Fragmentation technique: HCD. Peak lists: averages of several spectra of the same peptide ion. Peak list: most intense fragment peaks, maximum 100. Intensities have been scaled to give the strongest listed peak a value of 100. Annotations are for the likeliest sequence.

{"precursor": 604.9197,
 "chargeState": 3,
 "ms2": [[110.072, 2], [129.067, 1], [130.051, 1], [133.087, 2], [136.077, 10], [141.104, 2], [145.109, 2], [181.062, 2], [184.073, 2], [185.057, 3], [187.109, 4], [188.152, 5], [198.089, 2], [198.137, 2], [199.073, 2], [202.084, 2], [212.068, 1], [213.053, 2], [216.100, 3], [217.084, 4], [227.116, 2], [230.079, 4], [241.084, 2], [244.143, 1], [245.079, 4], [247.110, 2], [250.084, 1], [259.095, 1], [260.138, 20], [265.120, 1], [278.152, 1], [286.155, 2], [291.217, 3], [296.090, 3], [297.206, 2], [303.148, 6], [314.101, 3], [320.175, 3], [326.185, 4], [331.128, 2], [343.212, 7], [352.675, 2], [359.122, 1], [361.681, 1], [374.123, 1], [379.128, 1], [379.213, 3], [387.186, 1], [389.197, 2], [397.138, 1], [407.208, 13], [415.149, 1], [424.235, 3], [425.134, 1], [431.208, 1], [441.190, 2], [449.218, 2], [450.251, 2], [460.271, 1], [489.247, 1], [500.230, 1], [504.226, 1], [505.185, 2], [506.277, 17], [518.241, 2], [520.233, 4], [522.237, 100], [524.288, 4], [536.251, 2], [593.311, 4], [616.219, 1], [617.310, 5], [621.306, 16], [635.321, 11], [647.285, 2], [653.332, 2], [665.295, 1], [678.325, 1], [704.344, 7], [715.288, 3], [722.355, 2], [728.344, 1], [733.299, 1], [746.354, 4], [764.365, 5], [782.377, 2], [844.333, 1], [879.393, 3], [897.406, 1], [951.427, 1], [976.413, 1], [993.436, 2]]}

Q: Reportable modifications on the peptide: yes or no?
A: Yes, list an iTRAQ 4-plex tag on the N-terminus and phosphorylation on S12.

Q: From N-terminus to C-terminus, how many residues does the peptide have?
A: Length: 13 residues.

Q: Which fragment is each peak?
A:
- Y immonium, 136.08
- cleaved tag, 145.11
- y2-H3PO4, 187.11
- internal TN-H2O, 198.09
- internal ND-CO, 202.08
- internal TN, 216.10
- internal DE-CO, 217.08
- internal ND, 230.08
- internal EE-H2O, 241.08
- internal DE, 245.08
- internal EE, 259.10
- b1, 260.14
- internal YR, 320.18
- internal TND, 331.13
- y3-H3PO4, 343.21
- internal NDE, 359.12
- internal DEE, 374.12
- a2, 379.21
- b2-H2O, 389.20
- b2, 407.21
- internal EYR-H2O, 431.21
- y3, 441.19
- internal EYR, 449.22
- b3-H2O, 504.23
- y4-H3PO4, 506.28
- b3, 522.24
- a4, 593.31
- internal EYRS(+79.97), 616.22
- b4, 621.31
- y5-H3PO4, 635.32
- b5-H2O, 704.34
- y5-H2O, 715.29
- b5, 722.36
- y5, 733.30
- y6-H3PO4, 764.37
- y6-H2O, 844.33
- y7-H3PO4, 879.39
- b7, 951.43
- y8-H3PO4, 993.44

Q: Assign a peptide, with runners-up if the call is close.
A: (+144.10)-DFDVTNDEEYRS(+79.97)V
Conf.: confident

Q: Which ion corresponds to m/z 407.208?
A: The identity of the m/z 407.208 peak is b2: the first 2 residues (DF), charge 1+.